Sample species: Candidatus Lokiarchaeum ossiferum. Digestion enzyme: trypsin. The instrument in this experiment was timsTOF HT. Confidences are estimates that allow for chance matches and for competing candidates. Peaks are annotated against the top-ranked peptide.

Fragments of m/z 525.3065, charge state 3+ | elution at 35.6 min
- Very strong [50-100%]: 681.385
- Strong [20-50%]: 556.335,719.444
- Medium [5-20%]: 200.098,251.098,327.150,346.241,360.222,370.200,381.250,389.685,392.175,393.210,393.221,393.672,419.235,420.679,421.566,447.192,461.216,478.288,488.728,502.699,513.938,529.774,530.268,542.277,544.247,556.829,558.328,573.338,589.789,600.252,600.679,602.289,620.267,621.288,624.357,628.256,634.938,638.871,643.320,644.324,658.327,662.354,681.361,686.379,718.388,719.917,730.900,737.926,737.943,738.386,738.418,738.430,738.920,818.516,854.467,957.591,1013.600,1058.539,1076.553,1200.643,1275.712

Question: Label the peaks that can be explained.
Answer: y3 at 346.241, y6++ at 360.222, internal-VGHV at 393.221, b8-H2O++ at 419.235, y8++ at 478.288, y10++ at 556.335, internal-PLYAK at 573.338, y12++ at 681.385, y6 at 719.444, y13++ at 737.926, b7-H2O at 738.386, y7 at 818.516

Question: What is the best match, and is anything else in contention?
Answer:
  VLSYVGHVPLYAKK, very high

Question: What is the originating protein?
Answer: Chromosome partition protein Smc (NEF87_004941, A0ABY6HYP9), residues 381 to 394.